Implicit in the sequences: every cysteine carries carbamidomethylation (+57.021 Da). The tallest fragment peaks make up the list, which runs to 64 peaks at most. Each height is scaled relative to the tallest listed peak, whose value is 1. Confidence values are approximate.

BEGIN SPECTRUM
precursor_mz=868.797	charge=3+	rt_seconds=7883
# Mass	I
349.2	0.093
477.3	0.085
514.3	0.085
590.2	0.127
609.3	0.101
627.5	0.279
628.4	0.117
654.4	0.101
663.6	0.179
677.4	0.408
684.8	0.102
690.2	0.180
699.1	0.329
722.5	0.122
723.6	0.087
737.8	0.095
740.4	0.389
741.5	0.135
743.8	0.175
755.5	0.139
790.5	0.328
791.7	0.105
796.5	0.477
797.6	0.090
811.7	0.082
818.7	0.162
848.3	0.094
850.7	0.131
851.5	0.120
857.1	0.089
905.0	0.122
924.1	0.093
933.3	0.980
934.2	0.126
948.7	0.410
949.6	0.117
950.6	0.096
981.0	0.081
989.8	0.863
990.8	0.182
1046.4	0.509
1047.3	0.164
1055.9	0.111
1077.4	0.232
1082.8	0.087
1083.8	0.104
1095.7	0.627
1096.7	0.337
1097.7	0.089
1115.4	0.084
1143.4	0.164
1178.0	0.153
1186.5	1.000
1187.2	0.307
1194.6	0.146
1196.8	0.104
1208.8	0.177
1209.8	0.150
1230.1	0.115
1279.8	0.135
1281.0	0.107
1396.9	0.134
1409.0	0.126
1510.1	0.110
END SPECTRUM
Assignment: SMTGHLLGATGGIEAIFSALSIKDSK
Assignment confidence: 99%
Competing matches: nothing close
Modifications: none; Chemical formula: C114H190N30O37S; Calculated monoisotopic mass: 2603.3629 Da; Matched intensity: 77%; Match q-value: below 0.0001; Observed mass: 2603.369 Da
Annotation:
* 349.2 = y3
* 477.3 = y4
* 677.4 = y6
* 790.5 = y7
* 948.7 = y9
* 1095.7 = y10
* 1208.8 = y11
* 1279.8 = y12
* 1409.0 = y13
* 818.7 = y16^2
* 905.0 = y18^2
* 933.3 = y19^2
* 989.8 = y20^2
* 1046.4 = y21^2
* 743.8 = y22^3
* 1143.4 = y23^2
* 796.5 = y24^3
* 514.3 = b5
* 627.5 = b6
* 740.4 = b7
* 1083.8 = b12
* 1196.8 = b13
* 663.6 = b14^2
* 1396.9 = b15
* 699.1 = b15^2
* 755.5 = b16^2
* 1186.5 = b24^2
* 1230.1 = b25^2
* 609.3 = b6-H2O
* 722.5 = b7-H2O
* 690.2 = b15-H2O^2
* 590.2 = y5 or b13-H2O^2
* 628.4 = b6 13C
* 741.5 = b7 13C
* 791.7 = y7 13C
* 949.6 = y9 13C
* 1096.7 = y10 13C
* 1209.8 = y11 13C
* 1281.0 = y12 13C

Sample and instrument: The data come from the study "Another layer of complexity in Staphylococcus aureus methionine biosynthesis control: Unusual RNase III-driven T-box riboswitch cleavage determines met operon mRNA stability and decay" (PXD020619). The sample is from Staphylococcus aureus subsp. aureus str. Newman. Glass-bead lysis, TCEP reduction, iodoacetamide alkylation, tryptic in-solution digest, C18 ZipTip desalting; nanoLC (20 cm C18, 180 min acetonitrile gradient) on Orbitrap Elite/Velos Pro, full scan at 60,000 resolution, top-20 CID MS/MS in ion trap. Digestion enzyme: trypsin. Tandem mass spectra were obtained by CID. Low-resolution MS/MS; allow 0.5 m/z on fragment masses.